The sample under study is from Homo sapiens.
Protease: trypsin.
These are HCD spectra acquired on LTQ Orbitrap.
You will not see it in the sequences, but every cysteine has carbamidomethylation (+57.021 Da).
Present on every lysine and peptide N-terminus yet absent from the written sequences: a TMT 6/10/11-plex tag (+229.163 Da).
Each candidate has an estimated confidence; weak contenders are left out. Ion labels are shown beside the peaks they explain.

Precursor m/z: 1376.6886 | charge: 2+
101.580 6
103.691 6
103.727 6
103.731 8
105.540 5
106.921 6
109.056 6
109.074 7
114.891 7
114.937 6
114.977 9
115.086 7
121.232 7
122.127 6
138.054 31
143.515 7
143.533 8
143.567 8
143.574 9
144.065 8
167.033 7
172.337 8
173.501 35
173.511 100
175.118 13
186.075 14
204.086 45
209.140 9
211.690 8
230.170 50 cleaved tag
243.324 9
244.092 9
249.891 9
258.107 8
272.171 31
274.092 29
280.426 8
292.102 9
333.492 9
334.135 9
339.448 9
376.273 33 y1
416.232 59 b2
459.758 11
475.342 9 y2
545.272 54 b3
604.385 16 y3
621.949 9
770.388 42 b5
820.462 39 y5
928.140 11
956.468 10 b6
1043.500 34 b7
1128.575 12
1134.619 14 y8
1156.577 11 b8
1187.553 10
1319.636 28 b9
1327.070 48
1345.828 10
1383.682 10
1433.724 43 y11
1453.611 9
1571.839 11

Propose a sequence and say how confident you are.
ADEPQWSLYPSDSQVSEEVK
Match confidence: 0.99